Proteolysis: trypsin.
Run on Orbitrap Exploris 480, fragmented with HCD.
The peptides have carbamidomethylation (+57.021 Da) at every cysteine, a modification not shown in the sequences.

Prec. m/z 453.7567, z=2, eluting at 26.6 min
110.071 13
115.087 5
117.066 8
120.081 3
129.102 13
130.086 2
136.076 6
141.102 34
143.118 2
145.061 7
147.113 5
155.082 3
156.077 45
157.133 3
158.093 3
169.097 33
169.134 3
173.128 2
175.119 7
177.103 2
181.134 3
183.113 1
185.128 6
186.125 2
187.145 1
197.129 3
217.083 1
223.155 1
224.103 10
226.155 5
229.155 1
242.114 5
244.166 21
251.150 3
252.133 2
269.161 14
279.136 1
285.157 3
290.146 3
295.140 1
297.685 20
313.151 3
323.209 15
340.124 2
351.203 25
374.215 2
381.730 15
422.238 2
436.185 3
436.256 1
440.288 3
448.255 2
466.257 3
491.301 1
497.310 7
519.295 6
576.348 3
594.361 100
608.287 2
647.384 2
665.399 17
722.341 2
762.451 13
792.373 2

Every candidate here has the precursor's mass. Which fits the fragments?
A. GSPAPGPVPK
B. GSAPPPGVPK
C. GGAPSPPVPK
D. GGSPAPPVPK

Option A: GSPAPGPVPK. b and y ions matched in the spectrum: 12 for A, 9 for B, 3 for C and 3 for D.

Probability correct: 0.99
Peaks accounted for: y6 = 594.361, internal-PA-28 = 141.102, internal-PA = 169.097, internal-PGPV = 351.203, y2 = 244.166, y6^2+ = 297.685, y7 = 665.399, y8^2+ = 381.730, y1-18 = 129.102, y8 = 762.451, b3-18 = 224.103, a2 = 117.066, b2 = 145.061, y5 = 497.310, internal-PAPGPV = 519.295, y1 = 147.113, b3 = 242.114, y2-18 = 226.155, b4 = 313.151, y4 = 440.288, internal-PV-28 = 169.134, a4 = 285.157, internal-PG = 155.082, internal-PV = 197.129, internal-PGP = 252.133, y1-17 = 130.086, internal-PGPVP = 448.255, b4-18 = 295.140